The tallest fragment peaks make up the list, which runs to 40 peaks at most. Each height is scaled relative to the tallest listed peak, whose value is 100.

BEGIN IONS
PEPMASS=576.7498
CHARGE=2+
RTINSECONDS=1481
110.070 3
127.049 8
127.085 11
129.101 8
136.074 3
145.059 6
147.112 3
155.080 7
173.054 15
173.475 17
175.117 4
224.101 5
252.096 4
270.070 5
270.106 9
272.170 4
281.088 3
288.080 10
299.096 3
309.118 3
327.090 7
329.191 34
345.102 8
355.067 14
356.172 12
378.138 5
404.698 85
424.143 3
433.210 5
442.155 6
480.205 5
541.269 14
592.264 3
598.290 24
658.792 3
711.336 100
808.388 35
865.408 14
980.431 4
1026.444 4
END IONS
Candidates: {"GDDGPP(+15.99)GPDGPR": "90%"}
Modified residues: oxidation on P6; Molecular formula: C46H69N15O20; Precursor mass error: +0.6 ppm; Intensity explained: 83%; Protein: Tryptophan 2,3-dioxygenase (TDO2, A0A498NRY6); Location: 677-688; Taxon: Labeo rohita; Precursor neutral mass: 1151.485 Da; Order not fixed by the main ion series: G1-D2, P8-D9
Peak identities: internal GP-CO (127.085), a2 (145.059), internal GP (155.080), b2 (173.054), y1 (175.117), b3-H2O (270.070), internal DGP (270.106), y2 (272.170), b3 (288.080), b4-H2O (327.090), y3 (329.191), b4 (345.102), y7^2+ (356.172), y8^2+ (404.698), b5-H2O (424.143), y9^2+ (433.210), b5 (442.155), internal PP(+15.99)GPD (480.205), y5 (541.269), y6 (598.290), y7 (711.336), y8 (808.388), y9 (865.408), y10 (980.431)

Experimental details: Taxon: Labeo rohita. SDS lysis, FASP trypsin digestion, C18 tip cleanup; 1 ug peptides on Easy-nLC 1200 with Orbitrap Fusion, 120 min gradient, DDA, label-free quantification. The sample: material: intestine tissue; treatment: vehicle (PBS injection); time: 48 hours post infection. The sample was digested using trypsin. Precursors were fragmented using HCD; instrument: Orbitrap Fusion.